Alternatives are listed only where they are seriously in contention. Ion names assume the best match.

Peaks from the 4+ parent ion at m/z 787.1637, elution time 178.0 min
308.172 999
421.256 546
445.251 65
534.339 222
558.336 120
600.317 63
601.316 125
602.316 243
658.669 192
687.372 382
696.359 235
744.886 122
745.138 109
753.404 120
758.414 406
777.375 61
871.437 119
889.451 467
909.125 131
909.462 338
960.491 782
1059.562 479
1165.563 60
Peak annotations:
445.25,y(4)
558.34,y(5) +L
687.37,y(6) +E
758.41,y(7) +A
889.45,y(8) +M
960.49,y(9) +A
1059.56,y(10) +V
871.44,y(25)³⁺
909.13,y(26)³⁺ +L
308.17,b(3) +AVH
421.26,b(4) +I
534.34,b(5) +L
658.67,b(19)³⁺
696.36,b(20)³⁺ +L
909.46,y(26)³⁺ isotope
Rank 1: AVHILGLLSDGGVHSHQDHLVAMAELAAQR (tentative); alternatively AVHLLGLLSDGGVHSHQDHIVAMAELAAQR (tentative)
These differ only by I and L, which have the same mass.

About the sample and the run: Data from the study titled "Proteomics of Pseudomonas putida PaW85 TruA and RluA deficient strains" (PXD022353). This one is from Pseudomonas putida KT2440. Recorded for this sample: strain: PaW85 (KT2440 isogenic); material: whole cells; genotype: wild type; medium: M9 glucose + casamino acids; time: mid-log phase. Cleavage enzyme: trypsin. Instrument for these spectra: LTQ Orbitrap XL.